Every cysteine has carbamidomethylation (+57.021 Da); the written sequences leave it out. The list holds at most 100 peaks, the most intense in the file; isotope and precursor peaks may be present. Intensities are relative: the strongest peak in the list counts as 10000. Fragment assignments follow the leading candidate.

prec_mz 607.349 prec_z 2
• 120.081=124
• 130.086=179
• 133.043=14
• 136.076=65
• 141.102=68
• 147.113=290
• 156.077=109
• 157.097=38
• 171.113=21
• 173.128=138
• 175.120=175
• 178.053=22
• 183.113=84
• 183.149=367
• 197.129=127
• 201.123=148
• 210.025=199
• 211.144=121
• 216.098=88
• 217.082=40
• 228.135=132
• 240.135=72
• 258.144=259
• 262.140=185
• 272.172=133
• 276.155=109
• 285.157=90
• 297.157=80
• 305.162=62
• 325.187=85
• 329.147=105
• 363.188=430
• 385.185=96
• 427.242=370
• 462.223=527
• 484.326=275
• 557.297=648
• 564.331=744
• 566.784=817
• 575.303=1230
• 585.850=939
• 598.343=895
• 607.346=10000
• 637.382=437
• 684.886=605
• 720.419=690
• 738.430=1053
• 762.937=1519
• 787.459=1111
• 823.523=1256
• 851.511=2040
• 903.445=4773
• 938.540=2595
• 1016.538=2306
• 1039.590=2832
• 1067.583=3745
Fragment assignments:
mz,ion
147.113,y1
276.155,y2
363.188,y3
787.459,y7
157.097,b1
427.242,b3
637.382,b5
738.430,b6
851.511,b7
938.540,b8
1067.583,b9
130.086,y1-NH3
258.144,y2-H2O
1039.590,y9-H2O
720.419,b6-H2O
598.343,prec-H2O²⁺
607.346,prec²⁺
173.128,int LS-CO
183.113,int LS-H2O
183.149,int PL-CO
201.123,int LS
211.144,int PL
217.082,int SE
Assignment: (carb)-LNRPLTLSEK (moderate, 75%)
Precursor neutral mass: 1212.683 Da

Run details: Species: Homo sapiens. Sample details: clinical group: ovarian cancer metastasis; extract: ECM enrichment, urea solubilization, trypsin digest. Cleaved with trypsin. The experiment used Q Exactive as its mass spectrometer.